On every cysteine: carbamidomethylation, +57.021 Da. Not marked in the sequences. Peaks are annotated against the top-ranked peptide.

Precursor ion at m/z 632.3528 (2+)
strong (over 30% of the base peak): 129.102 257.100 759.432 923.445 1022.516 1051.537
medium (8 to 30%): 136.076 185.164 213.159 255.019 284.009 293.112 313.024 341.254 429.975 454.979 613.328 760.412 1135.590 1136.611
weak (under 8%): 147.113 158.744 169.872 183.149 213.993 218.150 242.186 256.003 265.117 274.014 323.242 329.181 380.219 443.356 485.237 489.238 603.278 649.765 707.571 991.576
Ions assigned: 147.11 is y1, 218.15 is y2, 923.45 is y8, 1022.52 is y9, 1135.59 is y10, 242.19 is b2, 341.25 is b3, 129.10 is y1-H2O, 329.18 is y3-NH3, 613.33 is y6-H2O, 323.24 is b3-H2O, 485.24 is int(PSTQA), 136.08 is Imm-Y
Sequence: KLVYEPSTQAK
ID confidence: confident, 99%
Mods: none
Elemental formula: C57H94N14O18
Theoretical neutral mass: 1262.6871 Da
Precursor mass error: +3.2 ppm
Bond coverage: 5 of 10
Protein match: RWD domain-containing protein 2A (RWDD2A, Q9UIY3)
Protein positions: 139-149
Protein's organism: Homo sapiens
Neutral mass: 1262.691 Da
Order taken from the database: Y4-Q9

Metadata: Organism: Homo sapiens. The proteins were cleaved with trypsin. Fragmentation by HCD.